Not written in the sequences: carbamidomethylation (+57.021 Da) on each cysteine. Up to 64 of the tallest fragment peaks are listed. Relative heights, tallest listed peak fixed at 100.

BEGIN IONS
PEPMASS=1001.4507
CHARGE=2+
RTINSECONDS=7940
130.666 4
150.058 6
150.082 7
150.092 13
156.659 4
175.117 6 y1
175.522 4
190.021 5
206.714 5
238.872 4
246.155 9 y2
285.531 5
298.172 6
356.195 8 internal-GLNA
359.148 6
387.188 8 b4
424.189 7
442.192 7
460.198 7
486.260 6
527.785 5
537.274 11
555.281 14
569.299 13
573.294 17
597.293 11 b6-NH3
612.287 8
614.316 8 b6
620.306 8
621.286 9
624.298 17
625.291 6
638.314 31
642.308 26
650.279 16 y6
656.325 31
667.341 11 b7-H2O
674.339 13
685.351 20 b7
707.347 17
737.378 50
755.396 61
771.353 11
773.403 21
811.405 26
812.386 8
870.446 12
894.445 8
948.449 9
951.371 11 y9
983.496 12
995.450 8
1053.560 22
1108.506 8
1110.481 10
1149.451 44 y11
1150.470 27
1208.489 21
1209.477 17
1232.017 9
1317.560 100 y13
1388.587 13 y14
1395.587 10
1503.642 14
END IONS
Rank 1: SELGLNAPAPTGEDSSDDAR
Certainty: good
Mods: none | Molecular formula: C80H128N24O36 | Calculated monoisotopic mass: 2000.8923 Da | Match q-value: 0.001 | Order not shown by the fragments: S1-G4, L5-N6, P8-A9, P10-T11, G12-D14, S15-D18

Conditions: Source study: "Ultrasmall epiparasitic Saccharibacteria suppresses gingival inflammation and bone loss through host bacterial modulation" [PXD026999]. The sample originates from Schaalia odontolytica. Conditions of this sample: material: cell wall; medium: brain heart infusion (BHI) broth; time: 24 h growth; extract: mutanolysin-released cell wall proteins. Proteins were proteolysed with trypsin. Which instrument? Orbitrap Fusion.